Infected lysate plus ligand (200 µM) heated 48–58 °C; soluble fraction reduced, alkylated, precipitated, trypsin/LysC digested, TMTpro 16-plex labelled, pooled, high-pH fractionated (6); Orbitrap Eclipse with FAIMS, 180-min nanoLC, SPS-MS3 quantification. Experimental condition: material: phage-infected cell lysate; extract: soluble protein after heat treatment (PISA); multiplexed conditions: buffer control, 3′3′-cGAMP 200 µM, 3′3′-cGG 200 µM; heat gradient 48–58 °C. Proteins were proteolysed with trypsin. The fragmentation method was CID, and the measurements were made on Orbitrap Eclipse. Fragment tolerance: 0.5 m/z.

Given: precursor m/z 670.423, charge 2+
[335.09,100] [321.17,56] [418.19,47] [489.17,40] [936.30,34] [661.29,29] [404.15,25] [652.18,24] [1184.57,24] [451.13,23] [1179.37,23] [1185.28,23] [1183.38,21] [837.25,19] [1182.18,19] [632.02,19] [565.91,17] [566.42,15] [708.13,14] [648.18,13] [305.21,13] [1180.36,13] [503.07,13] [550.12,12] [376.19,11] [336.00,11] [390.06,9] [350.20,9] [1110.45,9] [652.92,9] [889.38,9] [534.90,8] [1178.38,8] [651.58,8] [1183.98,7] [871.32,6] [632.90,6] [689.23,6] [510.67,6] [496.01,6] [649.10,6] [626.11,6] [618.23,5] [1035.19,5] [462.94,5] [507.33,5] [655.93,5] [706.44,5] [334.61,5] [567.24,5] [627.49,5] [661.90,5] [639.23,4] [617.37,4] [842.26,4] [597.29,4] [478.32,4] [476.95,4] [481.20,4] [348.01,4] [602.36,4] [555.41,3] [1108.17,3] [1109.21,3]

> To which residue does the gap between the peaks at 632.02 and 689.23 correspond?
Peak-to-peak difference 57.21; matches glycine (G), residue mass 57.02.

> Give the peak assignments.
* 451.13 = y_1
* 550.12 = y_2
* 708.13 = y_4
* 837.25 = y_5
* 936.30 = y_6
* 404.15 = b_1
* 503.07 = b_2
* 632.02 = b_3
* 689.23 = b_4
* 889.38 = b_6
* 871.32 = b_6-H2O
* 376.19 = a_1
* 661.29 = parent-H2O++
* 632.90 = b_3 13C

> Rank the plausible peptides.
(+304.21)-VVEGTVK(+304.21) - near certain